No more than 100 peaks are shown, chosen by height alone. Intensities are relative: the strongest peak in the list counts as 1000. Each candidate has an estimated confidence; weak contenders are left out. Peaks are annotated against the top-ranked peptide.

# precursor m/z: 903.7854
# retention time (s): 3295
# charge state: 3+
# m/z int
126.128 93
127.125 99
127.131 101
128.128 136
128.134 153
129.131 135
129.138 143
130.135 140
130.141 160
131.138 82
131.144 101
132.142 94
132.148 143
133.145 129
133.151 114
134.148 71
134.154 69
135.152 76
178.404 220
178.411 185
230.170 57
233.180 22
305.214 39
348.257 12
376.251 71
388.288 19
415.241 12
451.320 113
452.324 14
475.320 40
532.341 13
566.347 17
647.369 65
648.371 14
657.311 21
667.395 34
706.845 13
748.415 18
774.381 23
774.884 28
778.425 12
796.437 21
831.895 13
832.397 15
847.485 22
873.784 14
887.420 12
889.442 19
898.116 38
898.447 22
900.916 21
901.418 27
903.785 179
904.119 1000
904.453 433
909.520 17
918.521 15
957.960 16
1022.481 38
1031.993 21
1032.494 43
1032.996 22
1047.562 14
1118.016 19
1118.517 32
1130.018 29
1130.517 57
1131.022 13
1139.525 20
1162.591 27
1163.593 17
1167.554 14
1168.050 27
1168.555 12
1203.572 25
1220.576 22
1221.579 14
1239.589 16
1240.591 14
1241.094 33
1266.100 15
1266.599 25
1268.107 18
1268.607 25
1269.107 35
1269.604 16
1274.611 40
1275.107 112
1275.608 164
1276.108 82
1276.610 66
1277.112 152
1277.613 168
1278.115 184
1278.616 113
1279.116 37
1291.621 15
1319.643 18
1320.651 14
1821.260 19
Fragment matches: 451.320 -> y1, 566.347 -> y2, 667.395 -> y3, 796.437 -> y4, 909.520 -> y5, 1220.576 -> y7, 1319.643 -> y8, 774.381 -> y10^2+, 831.895 -> y11^2+, 1031.993 -> y15^2+, 1118.016 -> y17^2+, 1167.554 -> y18^2+, 376.251 -> b1, 475.320 -> b2, 532.341 -> b3, 647.369 -> b4, 748.415 -> b5, 847.485 -> b6, 918.521 -> b7, 1047.562 -> b8, 1162.591 -> b9, 778.425 -> y4-18, 348.257 -> a1, 898.116 -> p-17^3+, 903.785 -> p^3+, 305.214 -> intact tag, 126.128 -> tag reporter, 127.125 -> tag reporter, 127.131 -> tag reporter, 128.128 -> tag reporter, 128.134 -> tag reporter, 129.131 -> tag reporter, 129.138 -> tag reporter, 130.135 -> tag reporter, 130.141 -> tag reporter, 131.138 -> tag reporter, 131.144 -> tag reporter, 132.142 -> tag reporter, 132.148 -> tag reporter, 133.145 -> tag reporter, 133.151 -> tag reporter, 134.148 -> tag reporter, 134.154 -> tag reporter, 135.152 -> tag reporter, 452.324 -> y1 isotope, 648.371 -> b4 isotope, 774.884 -> y10^2+ isotope, 832.397 -> y11^2+ isotope, 898.447 -> p-17^3+ isotope, 1032.494 -> y15^2+ isotope, 1032.996 -> y15^2+ 2nd isotope, 1118.517 -> y17^2+ isotope, 1163.593 -> b9 isotope, 1168.050 -> y18^2+ isotope, 1168.555 -> y18^2+ 2nd isotope, 1221.579 -> y7 isotope, 1320.651 -> y8 isotope
Ranking:
1) [+304.2071]-AVGDTVAEDEVVC[+57.0215]EIETDK[+304.2071] plus a sodium ion in place of a proton (+21.982 Da), site not determined: fairly high, 90%
Protein's organism: Homo sapiens

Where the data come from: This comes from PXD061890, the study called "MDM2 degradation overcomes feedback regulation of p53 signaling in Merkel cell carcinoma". Species sampled: Homo sapiens. Enzymatic digestion was performed using trypsin. Setup: Orbitrap Fusion Lumos, HCD.